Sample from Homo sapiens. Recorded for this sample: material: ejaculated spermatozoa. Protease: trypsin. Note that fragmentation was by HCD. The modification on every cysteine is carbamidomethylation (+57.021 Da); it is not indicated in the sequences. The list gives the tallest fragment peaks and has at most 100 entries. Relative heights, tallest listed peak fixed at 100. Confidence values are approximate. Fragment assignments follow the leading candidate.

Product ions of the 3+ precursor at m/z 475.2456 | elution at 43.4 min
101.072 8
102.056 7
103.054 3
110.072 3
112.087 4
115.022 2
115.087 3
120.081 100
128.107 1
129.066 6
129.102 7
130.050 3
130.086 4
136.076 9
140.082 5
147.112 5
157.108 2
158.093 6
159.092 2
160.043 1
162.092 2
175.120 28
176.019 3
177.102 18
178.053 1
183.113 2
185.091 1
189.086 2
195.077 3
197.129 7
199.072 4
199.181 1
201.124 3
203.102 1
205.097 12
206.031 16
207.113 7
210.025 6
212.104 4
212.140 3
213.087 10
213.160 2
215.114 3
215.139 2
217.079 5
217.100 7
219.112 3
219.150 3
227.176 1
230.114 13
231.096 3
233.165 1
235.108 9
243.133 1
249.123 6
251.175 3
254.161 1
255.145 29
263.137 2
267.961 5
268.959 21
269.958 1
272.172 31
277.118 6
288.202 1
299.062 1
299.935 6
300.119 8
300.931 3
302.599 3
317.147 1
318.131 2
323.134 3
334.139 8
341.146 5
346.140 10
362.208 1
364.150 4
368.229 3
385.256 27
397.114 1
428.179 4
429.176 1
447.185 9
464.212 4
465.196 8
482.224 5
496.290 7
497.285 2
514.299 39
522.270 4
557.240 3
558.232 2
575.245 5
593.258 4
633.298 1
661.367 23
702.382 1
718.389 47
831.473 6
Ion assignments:
y1 +R: 175.120
y2 +P: 272.172
y3 +I: 385.256
y4 +E: 514.299
y5 +F: 661.367
y6 +G: 718.389
y7 +I: 831.473
b2 +FS: 235.108
b3 +E: 364.150
b4 +T: 465.196
b5 +Q: 593.258
y1-H2O: 157.108
y1-NH3: 158.093
y2-H2O: 254.161
y2-NH3: 255.145
y3-NH3: 368.229
y4-H2O: 496.290
b2-H2O: 217.100
b3-H2O: 346.140
b4-H2O: 447.185
b5-H2O: 575.245
a2: 207.113
internal-GF-CO: 177.102
internal-ET-CO: 203.102
internal-GF: 205.097
internal-TQ-H2O: 212.104
internal-ET-H2O: 213.087
internal-EI-CO: 215.139
internal-TQ: 230.114
internal-ET: 231.096
internal-EI: 243.133
internal-FE-CO: 249.123
internal-FE: 277.118
internal-SET-H2O: 300.119
internal-SET: 318.131
internal-GFE: 334.139
Q immonium: 101.072
E immonium: 102.056
R-NH3 immonium: 112.087
F immonium: 120.081
Proposed peptides:
  FSETQIGFEIPR | confident, 99%
Formula: C65H98N16O20 | Explained intensity: 71% | Protein match: Dynein axonemal intermediate chain 7 (DNAI7, Q6TDU7) | Location: 230-241 | Protein's organism: Homo sapiens